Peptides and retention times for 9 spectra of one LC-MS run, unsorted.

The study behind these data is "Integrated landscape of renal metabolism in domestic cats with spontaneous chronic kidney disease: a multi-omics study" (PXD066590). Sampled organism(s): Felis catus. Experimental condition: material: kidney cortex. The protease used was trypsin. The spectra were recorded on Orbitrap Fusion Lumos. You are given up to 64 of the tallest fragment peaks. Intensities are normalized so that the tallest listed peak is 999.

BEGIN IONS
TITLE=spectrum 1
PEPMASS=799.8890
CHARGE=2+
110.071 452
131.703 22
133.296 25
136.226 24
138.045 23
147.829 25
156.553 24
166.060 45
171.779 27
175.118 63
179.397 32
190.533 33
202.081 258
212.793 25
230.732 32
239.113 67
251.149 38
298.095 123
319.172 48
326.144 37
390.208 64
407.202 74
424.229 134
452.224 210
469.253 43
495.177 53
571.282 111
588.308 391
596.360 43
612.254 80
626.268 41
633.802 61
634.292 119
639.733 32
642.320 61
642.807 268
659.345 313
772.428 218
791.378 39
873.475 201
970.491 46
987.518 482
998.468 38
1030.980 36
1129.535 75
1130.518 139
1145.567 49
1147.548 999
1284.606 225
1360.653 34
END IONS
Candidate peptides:
1. SNIHC[+57.0215]NTIAPTAGSR: high, 99%
Peak labels:
175.12	y1 +R
319.17	y3 +GS
390.21	y4 +A
588.31	y6 +PT
659.35	y7 +A
772.43	y8 +I
873.48	y9 +T
987.52	y10 +N
1147.55	y11 +C[+57.0215]
1284.61	y12 +H
642.81	y12^2
202.08	b2 +SN
452.22	b4 +IH
612.25	b5 +C[+57.0215]
571.28	y6-17
642.32	y7-17
970.49	y10-17
1129.54	y11-18
1130.52	y11-17
633.80	y12-18^2
634.29	y12-17^2
424.23	a4
791.38	parent-17^2
251.15	IH internal
298.10	HC[+57.0215] internal
110.07	immonium H
Recorded at 18.7 min

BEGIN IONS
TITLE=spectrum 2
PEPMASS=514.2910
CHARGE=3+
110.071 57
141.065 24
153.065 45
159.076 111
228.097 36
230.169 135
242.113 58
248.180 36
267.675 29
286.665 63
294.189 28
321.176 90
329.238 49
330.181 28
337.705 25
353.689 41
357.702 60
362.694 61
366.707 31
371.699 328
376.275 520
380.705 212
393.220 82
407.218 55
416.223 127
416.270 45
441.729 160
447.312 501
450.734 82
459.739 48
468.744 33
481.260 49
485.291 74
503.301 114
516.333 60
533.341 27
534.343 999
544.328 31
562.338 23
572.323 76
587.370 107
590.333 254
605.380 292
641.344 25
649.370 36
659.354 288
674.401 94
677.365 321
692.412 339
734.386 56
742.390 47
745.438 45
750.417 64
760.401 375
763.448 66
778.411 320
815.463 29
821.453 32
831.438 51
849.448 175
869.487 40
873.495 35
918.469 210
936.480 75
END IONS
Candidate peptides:
1. [+229.1629]-VSSSSTASASAK[+229.1629]: high, 99%
Peak labels:
376.28	y1 +K[+229.1629]
447.31	y2 +A
534.34	y3 +S
267.68	y3^2
605.38	y4 +A
692.41	y5 +S
763.45	y6 +A
329.24	b1 +[+229.1629]-V
416.27	b2 +S
503.30	b3 +S
590.33	b4 +S
677.37	b5 +S
778.41	b6 +T
849.45	b7 +A
936.48	b8 +S
516.33	y3-18
587.37	y4-18
294.19	y4-18^2
674.40	y5-18
337.71	y5-18^2
745.44	y6-18
485.29	b3-18
572.32	b4-18
659.35	b5-18
760.40	b6-18
831.44	b7-18
918.47	b8-18
562.34	a4
649.37	a5
750.42	a6
821.45	a7
141.07	AS-18 internal
159.08	AS internal
230.17	whole tag
Recorded at 23.2 min

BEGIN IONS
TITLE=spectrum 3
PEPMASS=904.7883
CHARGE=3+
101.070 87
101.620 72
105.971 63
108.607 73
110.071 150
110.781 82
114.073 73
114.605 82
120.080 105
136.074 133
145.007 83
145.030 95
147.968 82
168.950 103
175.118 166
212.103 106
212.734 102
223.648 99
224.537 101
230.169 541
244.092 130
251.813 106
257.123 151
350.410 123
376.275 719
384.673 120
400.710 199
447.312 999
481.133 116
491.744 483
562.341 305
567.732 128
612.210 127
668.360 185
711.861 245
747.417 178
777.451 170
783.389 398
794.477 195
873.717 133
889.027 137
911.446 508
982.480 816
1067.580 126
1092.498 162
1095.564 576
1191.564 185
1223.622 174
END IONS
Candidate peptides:
1. [+229.1629]-QFYDQALQQAVVDDDANN[+0.9840]AK[+229.1629]: high, 98%
Peak labels:
376.28	y1 +K[+229.1629]
447.31	y2 +A
562.34	y3 +N[+0.9840]
747.42	y5 +AN
1092.50	y8 +DDD
1191.56	y9 +V
668.36	b3 +[+229.1629]-QFY
783.39	b4 +D
911.45	b5 +Q
982.48	b6 +A
1095.56	b7 +L
1223.62	b8 +Q
244.09	DQ internal
257.12	QQ internal
101.07	immonium Q
120.08	immonium F
136.07	immonium Y
230.17	whole tag
Recorded at 128.7 min

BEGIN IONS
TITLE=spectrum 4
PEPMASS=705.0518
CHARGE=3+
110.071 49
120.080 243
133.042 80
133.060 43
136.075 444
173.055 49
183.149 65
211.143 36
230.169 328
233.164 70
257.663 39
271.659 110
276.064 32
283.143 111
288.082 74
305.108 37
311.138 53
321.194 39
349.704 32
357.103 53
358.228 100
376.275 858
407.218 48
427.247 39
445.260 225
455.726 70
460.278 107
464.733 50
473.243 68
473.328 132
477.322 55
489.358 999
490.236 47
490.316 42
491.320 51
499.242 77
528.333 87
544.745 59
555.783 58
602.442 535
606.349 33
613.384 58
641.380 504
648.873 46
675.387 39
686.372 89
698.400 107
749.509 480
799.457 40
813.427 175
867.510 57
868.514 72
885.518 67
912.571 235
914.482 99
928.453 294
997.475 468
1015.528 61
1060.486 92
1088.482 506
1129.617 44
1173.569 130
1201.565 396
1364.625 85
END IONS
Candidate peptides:
1. [+229.1629]-QSPVGDDC[+57.0215]LYFLLK[+229.1629]: high, 99%
Peak labels:
376.28	y1 +K[+229.1629]
489.36	y2 +L
602.44	y3 +L
749.51	y4 +F
912.57	y5 +Y
358.23	b1 +[+229.1629]-Q
445.26	b2 +S
641.38	b4 +PV
698.40	b5 +G
813.43	b6 +D
928.45	b7 +D
1088.48	b8 +C[+57.0215]
1201.57	b9 +L
1364.63	b10 +Y
427.25	b2-18
613.38	a4
1060.49	a8
1173.57	a9
173.06	GD internal
276.06	DC[+57.0215] internal
283.14	YF-28 internal
288.08	GDD internal
311.14	YF internal
120.08	immonium F
133.04	immonium C(cam)
136.08	immonium Y
230.17	whole tag
Recorded at 149.2 min

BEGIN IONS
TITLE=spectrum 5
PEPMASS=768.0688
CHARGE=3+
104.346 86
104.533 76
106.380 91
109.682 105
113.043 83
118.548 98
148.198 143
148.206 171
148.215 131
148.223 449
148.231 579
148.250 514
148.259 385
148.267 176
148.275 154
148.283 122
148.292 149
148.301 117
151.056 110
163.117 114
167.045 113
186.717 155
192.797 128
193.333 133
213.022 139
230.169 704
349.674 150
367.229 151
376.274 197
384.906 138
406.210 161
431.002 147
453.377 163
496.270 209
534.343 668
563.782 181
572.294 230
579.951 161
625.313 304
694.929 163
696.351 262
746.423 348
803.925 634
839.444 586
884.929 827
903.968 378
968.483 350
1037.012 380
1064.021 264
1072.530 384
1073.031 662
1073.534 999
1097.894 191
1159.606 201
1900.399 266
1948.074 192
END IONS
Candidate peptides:
1. [+229.1629]-HEEAPGHRPTTNPN[+0.9840]ASK[+229.1629]: high, 99%
Peak labels:
376.27	y1 +K[+229.1629]
534.34	y3 +AS
746.42	y5 +PN[+0.9840]
1159.61	y9
803.93	y13^2
839.44	y14^2 +A
903.97	y15^2 +E
968.48	y16^2 +E
367.23	b1 +[+229.1629]-H
496.27	b2 +E
625.31	b3 +E
696.35	b4 +A
572.29	b8^2
884.93	b14^2
563.78	b8-17^2
230.17	whole tag
Recorded at 17.6 min

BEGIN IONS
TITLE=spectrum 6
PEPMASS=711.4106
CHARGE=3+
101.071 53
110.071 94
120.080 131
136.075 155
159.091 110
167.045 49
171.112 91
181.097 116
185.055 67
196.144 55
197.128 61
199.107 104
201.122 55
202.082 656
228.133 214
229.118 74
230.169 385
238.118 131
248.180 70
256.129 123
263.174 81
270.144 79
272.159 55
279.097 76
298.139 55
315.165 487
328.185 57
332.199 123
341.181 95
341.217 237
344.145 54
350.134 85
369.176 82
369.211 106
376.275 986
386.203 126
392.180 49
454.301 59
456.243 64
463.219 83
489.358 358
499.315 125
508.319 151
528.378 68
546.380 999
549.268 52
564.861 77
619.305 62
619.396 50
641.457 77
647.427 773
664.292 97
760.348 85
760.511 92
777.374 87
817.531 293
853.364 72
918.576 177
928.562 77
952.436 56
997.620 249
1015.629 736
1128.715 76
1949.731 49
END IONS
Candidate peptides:
1. SNLAYDIVQLPTGLTGIK[+229.1629]: high, 99%
Peak labels:
376.28	y1 +K[+229.1629]
489.36	y2 +I
546.38	y3 +G
647.43	y4 +T
760.51	y5 +L
817.53	y6 +G
918.58	y7 +T
1015.63	y8 +P
508.32	y8^2
1128.72	y9 +L
564.86	y9^2
202.08	b2 +SN
315.17	b3 +L
386.20	b4 +A
549.27	b5 +Y
664.29	b6 +D
777.37	b7 +I
997.62	y8-18
499.32	y8-18^2
185.06	b2-17
298.14	b3-17
369.18	b4-17
760.35	b7-17
171.11	GL internal
181.10	PT-18 internal
199.11	PT internal
201.12	DI-28 internal
228.13	NL internal
229.12	DI internal
238.12	PTG-18 internal
256.13	PTG internal
272.16	TGL internal
279.10	YD internal
328.19	DIV internal
341.22	IVQ internal
350.13	AYD internal
369.21	LPTG internal
392.18	YDI internal
454.30	IVQL internal
456.24	DIVQ internal
463.22	LAYD internal
101.07	immonium Q
136.08	immonium Y
230.17	whole tag
Recorded at 149.5 min

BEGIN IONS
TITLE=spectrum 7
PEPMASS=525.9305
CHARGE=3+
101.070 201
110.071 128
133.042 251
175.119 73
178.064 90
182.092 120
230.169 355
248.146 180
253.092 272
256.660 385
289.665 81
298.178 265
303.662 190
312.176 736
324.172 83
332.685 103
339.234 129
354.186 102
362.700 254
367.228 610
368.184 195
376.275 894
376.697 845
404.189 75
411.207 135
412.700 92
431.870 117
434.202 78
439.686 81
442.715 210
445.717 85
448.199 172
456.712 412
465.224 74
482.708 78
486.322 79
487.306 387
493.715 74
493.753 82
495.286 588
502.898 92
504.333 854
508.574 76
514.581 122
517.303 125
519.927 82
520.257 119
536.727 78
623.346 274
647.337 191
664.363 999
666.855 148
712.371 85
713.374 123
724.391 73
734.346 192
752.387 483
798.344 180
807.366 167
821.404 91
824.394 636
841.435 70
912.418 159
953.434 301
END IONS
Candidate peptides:
1. [+229.1629]-HQQEC[+57.0215]C[+57.0215]QK[+229.1629]: high, 99%
Peak labels:
376.28	y1 +K[+229.1629]
504.33	y2 +Q
664.36	y3 +C[+57.0215]
332.69	y3^2
824.39	y4 +C[+57.0215]
412.70	y4^2
953.43	y5 +E
367.23	b1 +[+229.1629]-H
495.29	b2 +Q
248.15	b2^2
623.35	b3 +Q
312.18	b3^2
752.39	b4 +E
376.70	b4^2
912.42	b5 +C[+57.0215]
456.71	b5^2
536.73	b6^2 +C[+57.0215]
486.32	y2-18
487.31	y2-17
647.34	y3-17
324.17	y3-17^2
807.37	y4-17
404.19	y4-17^2
303.66	b3-17^2
368.18	b4-17^2
448.20	b5-17^2
339.23	a1
724.39	a4
519.93	parent-18^3
520.26	parent-17^3
101.07	immonium Q
110.07	immonium H
133.04	immonium C(cam)
230.17	whole tag
Recorded at 15.9 min

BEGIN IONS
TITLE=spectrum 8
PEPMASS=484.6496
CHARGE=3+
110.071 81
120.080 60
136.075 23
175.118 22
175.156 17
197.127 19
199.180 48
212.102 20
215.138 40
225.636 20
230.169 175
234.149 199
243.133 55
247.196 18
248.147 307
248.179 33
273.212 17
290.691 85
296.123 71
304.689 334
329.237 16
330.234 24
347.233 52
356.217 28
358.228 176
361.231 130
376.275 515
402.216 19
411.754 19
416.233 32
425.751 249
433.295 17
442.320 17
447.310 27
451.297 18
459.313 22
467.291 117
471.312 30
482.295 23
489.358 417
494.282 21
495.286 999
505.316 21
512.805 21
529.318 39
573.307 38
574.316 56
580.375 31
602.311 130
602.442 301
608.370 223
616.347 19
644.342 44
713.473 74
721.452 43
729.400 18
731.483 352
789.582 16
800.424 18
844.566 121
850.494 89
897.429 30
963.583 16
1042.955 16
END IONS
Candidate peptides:
1. [+229.1629]-QHLLELLK[+229.1629]: high, 99%
Peak labels:
376.28	y1 +K[+229.1629]
489.36	y2 +L
602.44	y3 +L
731.48	y4 +E
844.57	y5 +L
358.23	b1 +[+229.1629]-Q
495.29	b2 +H
248.15	b2^2
608.37	b3 +L
304.69	b3^2
721.45	b4 +L
361.23	b4^2
850.49	b5 +E
425.75	b5^2
963.58	b6 +L
482.30	b6^2
713.47	y4-18
330.23	a1
467.29	a2
580.38	a3
215.14	LE-28 internal
243.13	LE internal
356.22	LLE internal
110.07	immonium H
230.17	whole tag
Recorded at 101.9 min

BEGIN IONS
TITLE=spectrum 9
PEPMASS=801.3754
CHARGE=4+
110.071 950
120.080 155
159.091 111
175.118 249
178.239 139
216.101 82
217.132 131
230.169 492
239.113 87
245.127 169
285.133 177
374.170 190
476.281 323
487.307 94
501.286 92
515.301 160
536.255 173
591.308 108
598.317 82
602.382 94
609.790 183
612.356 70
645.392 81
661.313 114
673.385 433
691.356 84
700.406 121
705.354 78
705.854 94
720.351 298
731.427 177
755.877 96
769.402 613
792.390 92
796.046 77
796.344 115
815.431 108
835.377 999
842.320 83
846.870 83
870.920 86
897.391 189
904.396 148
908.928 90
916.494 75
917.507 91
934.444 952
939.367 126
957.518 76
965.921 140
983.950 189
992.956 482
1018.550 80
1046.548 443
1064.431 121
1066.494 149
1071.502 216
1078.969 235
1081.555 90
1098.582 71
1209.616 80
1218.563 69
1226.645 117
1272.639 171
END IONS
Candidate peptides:
1. WEK[+229.1629]PFEPEHTTEEDFHVDEDTTVR: high, 99%
Peak labels:
175.12	y1 +R
476.28	y4 +TTV
591.31	y5 +D
720.35	y6 +E
835.38	y7 +D
934.44	y8 +V
1071.50	y9 +H
536.26	y9^2
1218.56	y10 +F
609.79	y10^2
796.34	y13^2 +EED
846.87	y14^2 +T
897.39	y15^2 +T
965.92	y16^2 +H
1078.97	y18^2 +PE
673.39	b3 +WEK[+229.1629]
917.51	b5 +PF
1046.55	b6 +E
1272.64	b8 +PE
705.35	b9^2 +H
755.88	b10^2 +T
870.92	b12^2 +TE
992.96	b14^2 +ED
1066.49	b15^2 +F
983.95	b14-18^2
645.39	a3
1018.55	a6
217.13	PF-28 internal
239.11	HT internal
245.13	PF internal
285.13	FH internal
374.17	PFE internal
487.31	EK[+229.1629] internal
602.38	K[+229.1629]PF internal
731.43	EK[+229.1629]PF internal
110.07	immonium H
120.08	immonium F
159.09	immonium W
230.17	whole tag
705.85	b9^2+i
Recorded at 77.5 min